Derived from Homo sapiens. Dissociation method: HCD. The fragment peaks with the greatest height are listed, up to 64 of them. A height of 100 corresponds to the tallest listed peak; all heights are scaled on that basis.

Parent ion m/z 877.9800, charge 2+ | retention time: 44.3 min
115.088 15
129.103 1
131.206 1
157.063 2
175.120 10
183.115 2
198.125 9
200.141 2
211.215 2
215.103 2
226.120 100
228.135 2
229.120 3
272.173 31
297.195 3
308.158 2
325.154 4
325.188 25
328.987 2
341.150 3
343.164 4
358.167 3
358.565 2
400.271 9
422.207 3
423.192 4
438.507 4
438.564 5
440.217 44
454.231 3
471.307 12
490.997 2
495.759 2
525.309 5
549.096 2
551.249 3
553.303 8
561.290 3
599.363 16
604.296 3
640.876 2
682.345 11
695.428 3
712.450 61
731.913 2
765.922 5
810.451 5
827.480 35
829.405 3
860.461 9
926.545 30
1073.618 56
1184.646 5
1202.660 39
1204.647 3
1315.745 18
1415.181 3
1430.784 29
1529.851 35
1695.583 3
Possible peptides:
1. PQVDLEFVDLQAKPR	99%
Modifications: none
Calculated monoisotopic mass: 1753.9363 Da
Precursor error: +5.2 ppm
Explained intensity: 87%
Bonds covered: 13 of 14
Species: Homo sapiens
Stretches of unproven order: P1-Q2
Annotated peaks: 175.120 [y1 +R], 272.173 [y2 +P], 400.271 [y3 +K], 471.307 [y4 +A], 599.363 [y5 +Q], 712.450 [y6 +L], 827.480 [y7 +D], 926.545 [y8 +V], 1073.618 [y9 +F], 1202.660 [y10 +E], 1315.745 [y11 +L], 1430.784 [y12 +D], 1529.851 [y13 +V], 226.120 [b2 +PQ], 325.188 [b3 +V], 440.217 [b4 +D], 553.303 [b5 +L], 682.345 [b6 +E], 829.405 [b7 +F], 695.428 [y6-NH3], 810.451 [y7-NH3], 1184.646 [y10-H2O], 308.158 [b3-NH3], 422.207 [b4-H2O], 423.192 [b4-NH3], 198.125 [a2], 297.195 [a3], 525.309 [a5], 200.141 [internal-AK], 215.103 [internal-VD], 228.135 [internal-QV], 229.120 [internal-DL], 343.164 [internal-QVD]